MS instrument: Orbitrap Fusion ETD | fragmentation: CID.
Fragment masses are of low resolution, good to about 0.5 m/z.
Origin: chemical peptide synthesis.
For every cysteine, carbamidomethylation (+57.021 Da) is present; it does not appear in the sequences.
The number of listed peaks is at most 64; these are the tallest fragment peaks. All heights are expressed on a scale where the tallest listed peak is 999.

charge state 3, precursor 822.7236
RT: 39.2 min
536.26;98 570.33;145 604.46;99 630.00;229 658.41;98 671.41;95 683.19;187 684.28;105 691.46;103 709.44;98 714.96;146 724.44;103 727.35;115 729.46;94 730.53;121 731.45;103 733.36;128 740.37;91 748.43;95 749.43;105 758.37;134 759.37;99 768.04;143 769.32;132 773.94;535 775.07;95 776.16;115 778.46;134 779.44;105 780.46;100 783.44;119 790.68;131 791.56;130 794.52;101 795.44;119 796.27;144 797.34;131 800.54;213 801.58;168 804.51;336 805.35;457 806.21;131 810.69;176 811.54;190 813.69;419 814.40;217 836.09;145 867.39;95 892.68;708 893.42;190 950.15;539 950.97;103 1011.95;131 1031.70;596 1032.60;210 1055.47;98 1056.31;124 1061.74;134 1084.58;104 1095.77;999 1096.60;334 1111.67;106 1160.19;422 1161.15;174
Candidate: LHIDM[Oxidation]TPFLKESGNALDYQEE
Chance of being right: 0.99
Modifications: oxidation on M5; Precursor error: +2.8 ppm; Cleavages seen: 12 of 20; Measured neutral mass: 2465.149 Da; Cleavage: one end was not made by the enzyme
Annotation: 671.41 = b11^2, 683.19 = y5, 684.28 = y5 M+1, 714.96 = b12^2, 727.35 = b6, 748.43 = y13^2, 773.94 = b20^3, 796.27 = y6, 800.54 = b14^2, 836.09 = b15^2, 867.39 = y7, 892.68 = b16^2, 950.15 = b17^2, 1031.70 = b18^2, 1084.58 = b9, 1095.77 = b19^2, 1160.19 = b20^2